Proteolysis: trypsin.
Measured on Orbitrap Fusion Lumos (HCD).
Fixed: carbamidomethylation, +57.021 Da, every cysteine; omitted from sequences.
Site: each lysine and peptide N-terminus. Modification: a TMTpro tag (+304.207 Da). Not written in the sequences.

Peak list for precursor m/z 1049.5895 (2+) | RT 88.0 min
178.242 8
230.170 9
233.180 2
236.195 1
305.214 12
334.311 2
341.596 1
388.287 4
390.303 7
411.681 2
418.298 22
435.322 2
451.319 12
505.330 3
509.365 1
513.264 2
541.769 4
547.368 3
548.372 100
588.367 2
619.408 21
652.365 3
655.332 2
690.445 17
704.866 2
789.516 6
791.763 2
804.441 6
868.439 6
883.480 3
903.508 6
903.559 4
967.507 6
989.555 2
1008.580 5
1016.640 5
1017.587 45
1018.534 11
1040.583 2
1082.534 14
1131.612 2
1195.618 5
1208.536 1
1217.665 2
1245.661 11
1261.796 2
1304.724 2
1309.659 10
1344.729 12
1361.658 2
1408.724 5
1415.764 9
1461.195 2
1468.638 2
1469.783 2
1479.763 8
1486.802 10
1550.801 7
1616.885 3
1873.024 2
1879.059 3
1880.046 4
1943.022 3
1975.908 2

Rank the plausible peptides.
1. ISM[Oxidation]SEVDLNVAAPK (0.99)

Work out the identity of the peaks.
whole tag: 305.214
a(1): 390.303
b(1): 418.298
y(1): 451.319
b(2): 505.330
y(2): 548.372
b(3)-CH4SO: 588.367
y(3): 619.408
b(3): 652.365
y(4): 690.445
y(5): 789.516
b(5)-CH4SO: 804.441
b(5): 868.439
b(6)-CH4SO: 903.508
y(6): 903.559
b(6): 967.507
y(7): 1016.640
prec-CH4SO++: 1017.587
b(7)-CH4SO: 1018.534
prec-H2O++: 1040.583
b(7): 1082.534
b(8)-CH4SO: 1131.612
b(8): 1195.618
b(9)-CH4SO: 1245.661
b(9): 1309.659
b(10)-CH4SO: 1344.729
b(10): 1408.724
b(11)-CH4SO: 1415.764
b(11): 1479.763
b(12)-CH4SO: 1486.802
b(12): 1550.801
y(13)-CH4SO: 1616.885

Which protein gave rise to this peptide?
Neuroblast differentiation-associated protein AHNAK (AHNAK, Q09666), residues 569 to 582.

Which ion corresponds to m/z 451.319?
It is y(1) at m/z 451.319: the last residue (K), charge 1+.

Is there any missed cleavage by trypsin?
No missed sites.